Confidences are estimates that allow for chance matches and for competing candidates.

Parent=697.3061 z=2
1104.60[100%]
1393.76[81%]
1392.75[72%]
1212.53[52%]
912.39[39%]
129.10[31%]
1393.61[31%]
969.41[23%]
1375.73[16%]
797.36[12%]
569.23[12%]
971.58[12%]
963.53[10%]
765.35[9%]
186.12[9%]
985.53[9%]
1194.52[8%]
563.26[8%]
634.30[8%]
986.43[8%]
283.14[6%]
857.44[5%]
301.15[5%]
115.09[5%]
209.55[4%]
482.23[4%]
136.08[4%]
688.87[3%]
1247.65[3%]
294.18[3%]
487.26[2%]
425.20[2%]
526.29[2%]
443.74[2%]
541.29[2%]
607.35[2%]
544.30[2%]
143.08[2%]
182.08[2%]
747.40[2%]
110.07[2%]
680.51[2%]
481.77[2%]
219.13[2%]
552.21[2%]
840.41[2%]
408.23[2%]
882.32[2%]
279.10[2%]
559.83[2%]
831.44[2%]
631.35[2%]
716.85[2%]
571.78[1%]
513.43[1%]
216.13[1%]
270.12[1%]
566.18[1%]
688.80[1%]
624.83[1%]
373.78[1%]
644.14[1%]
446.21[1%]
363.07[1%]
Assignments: 182.08: y1, 425.20: y3, 482.23: y4, 563.26: b4, 634.30: b5, 797.36: b6, 912.39: b7, 969.41: b8, 1212.53: b10, 279.10: y2-H2O, 1194.52: b10-H2O, 1393.61: prec, 301.15: int. DGK, 136.08: Y immonium
Ranked matches:
1) YRQDAYDGKDY, near certain
Modified residues: none
Monoisotopic mass: 1392.5946 Da
Mass error: +2.2 ppm
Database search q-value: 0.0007
Taxon: Homo sapiens
Observed mass: 1392.598 Da
Stretches of unproven order: Y1-D4, K9-D10

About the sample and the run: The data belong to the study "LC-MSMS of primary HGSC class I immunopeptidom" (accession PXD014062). Sample source (organism): Homo sapiens. The peptides went into the measurement without being digested by a protease. The experiment used Q Exactive HF as its mass spectrometer.